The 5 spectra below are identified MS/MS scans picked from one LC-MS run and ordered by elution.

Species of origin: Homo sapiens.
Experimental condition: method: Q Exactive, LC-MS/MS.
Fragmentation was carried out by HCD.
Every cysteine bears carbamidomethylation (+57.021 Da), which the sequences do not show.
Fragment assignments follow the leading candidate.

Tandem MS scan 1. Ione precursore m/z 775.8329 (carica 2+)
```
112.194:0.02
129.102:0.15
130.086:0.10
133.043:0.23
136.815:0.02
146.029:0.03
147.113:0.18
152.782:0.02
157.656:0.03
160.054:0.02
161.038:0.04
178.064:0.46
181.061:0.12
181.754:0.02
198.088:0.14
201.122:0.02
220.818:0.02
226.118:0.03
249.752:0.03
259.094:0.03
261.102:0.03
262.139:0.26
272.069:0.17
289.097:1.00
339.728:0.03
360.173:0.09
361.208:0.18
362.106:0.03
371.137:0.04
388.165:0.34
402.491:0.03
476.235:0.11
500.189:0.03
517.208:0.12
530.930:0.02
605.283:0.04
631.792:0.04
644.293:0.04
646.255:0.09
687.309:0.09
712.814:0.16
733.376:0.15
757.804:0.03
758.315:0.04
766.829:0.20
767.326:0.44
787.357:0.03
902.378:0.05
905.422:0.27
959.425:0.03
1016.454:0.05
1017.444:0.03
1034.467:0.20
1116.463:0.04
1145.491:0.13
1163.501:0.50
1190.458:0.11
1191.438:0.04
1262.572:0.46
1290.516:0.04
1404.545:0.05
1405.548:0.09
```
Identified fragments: 147.113 y1 +K | 262.139 y2 +D | 361.208 y3 +V | 476.235 y4 +D | 605.283 y5 +E | 733.376 y6 +K | 905.422 y8 +GD | 1034.467 y9 +E | 1163.501 y10 +E | 1262.572 y11 +V | 631.792 y11(2+) | 289.097 b2 +CQ | 388.165 b3 +V | 517.208 b4 +E | 646.255 b5 +E | 1190.458 b10 | 1404.545 b12 +VD | 129.102 y1-18 | 130.086 y1-17 | 1016.454 y9-18 | 1017.444 y9-17 | 1145.491 y10-18 | 687.309 y12-17(2+) | 272.069 b2-17 | 371.137 b3-17 | 500.189 b4-17 | 133.043 a1 | 261.102 a2 | 360.173 a3 | 766.829 precursor-18(2+) | 767.326 precursor-17(2+) | 259.094 internal EE
Candidate: CQVEEGDKEDVDK
Confidence: secure
Chemical formula: C61H99N17O28S
Protein's organism: Homo sapiens
Neutral mass: 1549.651 Da
Residues whose order the peaks leave open: C1-Q2, G6-D7

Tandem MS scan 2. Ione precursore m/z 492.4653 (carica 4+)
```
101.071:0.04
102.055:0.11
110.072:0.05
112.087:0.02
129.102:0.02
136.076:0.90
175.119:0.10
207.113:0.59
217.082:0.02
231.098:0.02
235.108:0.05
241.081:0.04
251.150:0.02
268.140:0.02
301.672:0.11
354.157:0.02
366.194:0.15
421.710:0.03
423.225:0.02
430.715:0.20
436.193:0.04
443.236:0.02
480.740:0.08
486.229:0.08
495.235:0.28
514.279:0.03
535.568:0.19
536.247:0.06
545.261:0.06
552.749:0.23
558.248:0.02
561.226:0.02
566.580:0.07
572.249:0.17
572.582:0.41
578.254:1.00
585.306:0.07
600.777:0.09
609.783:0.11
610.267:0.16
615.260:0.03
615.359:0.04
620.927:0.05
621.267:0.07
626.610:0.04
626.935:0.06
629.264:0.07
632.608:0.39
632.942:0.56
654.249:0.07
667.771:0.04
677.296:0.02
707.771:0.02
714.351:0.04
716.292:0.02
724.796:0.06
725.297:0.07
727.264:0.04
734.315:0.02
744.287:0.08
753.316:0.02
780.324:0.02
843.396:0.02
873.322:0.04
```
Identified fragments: 175.119 y1 +R | 301.672 y5(2+) | 366.194 y6(2+) +E | 430.715 y7(2+) +E | 495.235 y8(2+) +E | 552.749 y9(2+) +D | 610.267 y10(2+) +D | 667.771 y11(2+) +D | 724.796 y12(2+) +N | 535.568 y13(3+) +R | 578.254 y14(3+) +Q | 632.608 y15(3+) +Y | 235.108 b2 +AY | 443.236 y3-17 | 514.279 y4-17 | 585.306 y5-17 | 714.351 y6-17 | 843.396 y7-17 | 421.710 y7-18(2+) | 486.229 y8-18(2+) | 207.113 a2 | 101.071 Q immonium | 102.055 E immonium | 112.087 R-17 immonium | 136.076 Y immonium | 632.942 y15(3+) isotope | 725.297 y12(2+) isotope
Candidate: AYQRNDDDEEEAARER
Confidence: probable
Chemical formula: C77H119N27O34
Protein's organism: Homo sapiens
Neutral mass: 1965.832 Da
Residues whose order the peaks leave open: A12-E15

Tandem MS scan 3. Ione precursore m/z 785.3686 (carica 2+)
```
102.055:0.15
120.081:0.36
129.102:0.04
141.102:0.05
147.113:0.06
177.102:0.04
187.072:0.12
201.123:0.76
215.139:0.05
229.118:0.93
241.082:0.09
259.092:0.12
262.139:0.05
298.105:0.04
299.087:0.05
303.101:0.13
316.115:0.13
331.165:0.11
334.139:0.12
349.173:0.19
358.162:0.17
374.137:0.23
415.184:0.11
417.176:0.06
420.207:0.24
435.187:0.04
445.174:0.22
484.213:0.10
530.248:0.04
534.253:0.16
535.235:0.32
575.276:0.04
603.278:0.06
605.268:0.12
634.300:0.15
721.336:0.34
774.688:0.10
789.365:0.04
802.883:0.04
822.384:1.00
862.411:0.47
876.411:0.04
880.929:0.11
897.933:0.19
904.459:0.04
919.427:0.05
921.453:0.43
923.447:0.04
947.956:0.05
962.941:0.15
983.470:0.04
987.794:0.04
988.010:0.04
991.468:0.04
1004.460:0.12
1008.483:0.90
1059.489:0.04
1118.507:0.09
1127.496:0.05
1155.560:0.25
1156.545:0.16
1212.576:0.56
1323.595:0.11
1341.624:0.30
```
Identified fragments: 147.113 y1 +K | 262.139 y2 +D | 349.173 y3 +S | 420.207 y4 +A | 535.235 y5 +D | 634.300 y6 +V | 721.336 y7 +S | 822.384 y8 +T | 921.453 y9 +V | 1008.483 y10 +S | 1155.560 y11 +F | 1212.576 y12 +G | 1341.624 y13 +E | 229.118 b2 +VE | 358.162 b3 +E | 415.184 b4 +G | 129.102 y1-18 | 331.165 y3-18 | 991.468 y10-17 | 1323.595 y13-18 | 201.123 a2 | 187.072 internal EG | 241.082 internal EE-18 | 259.092 internal EE | 298.105 internal EEG-18 | 316.115 internal EEG | 334.139 internal EGF | 102.055 E immonium | 120.081 F immonium
Candidate: VEEGFSVTSVDASDK
Confidence: secure
Chemical formula: C66H104N16O28
Protein's organism: Homo sapiens
Neutral mass: 1568.723 Da
Residues whose order the peaks leave open: V1-E2

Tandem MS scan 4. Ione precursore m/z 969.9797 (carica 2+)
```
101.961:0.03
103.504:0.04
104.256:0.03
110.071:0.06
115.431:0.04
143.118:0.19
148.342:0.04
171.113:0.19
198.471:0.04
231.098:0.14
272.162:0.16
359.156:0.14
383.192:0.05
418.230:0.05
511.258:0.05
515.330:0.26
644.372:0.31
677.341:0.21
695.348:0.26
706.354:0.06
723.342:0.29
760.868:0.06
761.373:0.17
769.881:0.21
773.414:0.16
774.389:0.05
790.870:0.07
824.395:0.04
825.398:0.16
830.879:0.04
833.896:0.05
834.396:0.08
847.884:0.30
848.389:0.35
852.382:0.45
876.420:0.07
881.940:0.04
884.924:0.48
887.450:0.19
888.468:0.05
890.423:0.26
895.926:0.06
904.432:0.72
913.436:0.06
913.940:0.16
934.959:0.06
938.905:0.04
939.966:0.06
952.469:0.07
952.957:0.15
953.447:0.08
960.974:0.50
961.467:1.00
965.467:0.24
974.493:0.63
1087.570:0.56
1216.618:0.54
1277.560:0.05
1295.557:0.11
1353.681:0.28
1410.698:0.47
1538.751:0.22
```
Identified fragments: 515.330 y4 | 644.372 y5 +E | 773.414 y6 +E | 887.450 y7 +N | 974.493 y8 +S | 1087.570 y9 +L | 1216.618 y10 +E | 1353.681 y11 +H | 677.341 y11(2+) | 1410.698 y12 +G | 1538.751 y13 +Q | 769.881 y13(2+) | 834.396 y14(2+) +E | 884.924 y15(2+) +T | 171.113 b2 +AV | 272.162 b3 +T | 723.342 b7 | 852.382 b8 +E | 965.467 b9 +L | 790.870 b14(2+) | 847.884 b15(2+) +N | 904.432 b16(2+) +L | 760.868 y13-18(2+) | 761.373 y13-17(2+) | 825.398 y14-18(2+) | 876.420 y15-17(2+) | 383.192 b4-18 | 511.258 b5-18 | 1277.560 b12-18 | 895.926 b16-17(2+) | 143.118 a2 | 695.348 a7 | 824.395 a8 | 960.974 precursor-18(2+) | 961.467 precursor-17(2+) | 231.098 internal TE | 359.156 internal TEQ | 110.071 H immonium | 848.389 b15(2+) isotope
Candidate: AVTEQGHELSNEERNLL
Confidence: secure
Chemical formula: C80H131N25O31
Protein's organism: Homo sapiens
Neutral mass: 1937.945 Da
Residues whose order the peaks leave open: A1-V2

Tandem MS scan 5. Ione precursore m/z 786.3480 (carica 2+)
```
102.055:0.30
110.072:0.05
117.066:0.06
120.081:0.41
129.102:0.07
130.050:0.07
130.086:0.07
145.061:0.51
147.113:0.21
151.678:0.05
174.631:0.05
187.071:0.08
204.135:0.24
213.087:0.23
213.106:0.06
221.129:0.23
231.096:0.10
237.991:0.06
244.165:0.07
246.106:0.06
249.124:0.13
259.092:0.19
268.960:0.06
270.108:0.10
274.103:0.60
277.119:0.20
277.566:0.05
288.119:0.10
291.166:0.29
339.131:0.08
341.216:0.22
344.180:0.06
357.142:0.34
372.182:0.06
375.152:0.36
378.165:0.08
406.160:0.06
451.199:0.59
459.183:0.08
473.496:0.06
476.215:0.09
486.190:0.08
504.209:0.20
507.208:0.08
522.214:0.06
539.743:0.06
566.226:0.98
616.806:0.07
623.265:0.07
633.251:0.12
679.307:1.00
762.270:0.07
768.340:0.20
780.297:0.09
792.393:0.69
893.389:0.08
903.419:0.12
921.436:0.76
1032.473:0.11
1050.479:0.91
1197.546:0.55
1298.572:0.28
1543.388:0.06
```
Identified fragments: 147.113 y1 +K | 204.135 y2 +G | 291.166 y3 +S | 451.199 y4 +C | 566.226 y5 +D | 679.307 y6 +I | 792.393 y7 +I | 921.436 y8 +E | 1050.479 y9 +E | 1197.546 y10 +F | 145.061 b2 +SG | 274.103 b3 +E | 375.152 b4 +T | 522.214 b5 +F | 780.297 b7 +EE | 893.389 b8 +I | 129.102 y1-18 | 130.086 y1-17 | 903.419 y8-18 | 1032.473 y9-18 | 357.142 b4-18 | 504.209 b5-18 | 633.251 b6-18 | 117.066 a2 | 246.106 a3 | 187.071 internal GE | 213.087 internal ET-18 | 221.129 internal TF-28 | 231.096 internal ET | 249.124 internal TF | 259.092 internal EE | 270.108 internal GET-18 | 277.119 internal FE | 288.119 internal GET | 378.165 internal ETF | 406.160 internal FEE | 507.208 internal ETFE | 102.055 E immonium | 120.081 F immonium
Candidate: SGETFEEIIDCSGK
Confidence: secure
Chemical formula: C65H102N16O27S
Protein's organism: Homo sapiens
Neutral mass: 1570.681 Da
Residues whose order the peaks leave open: S1-G2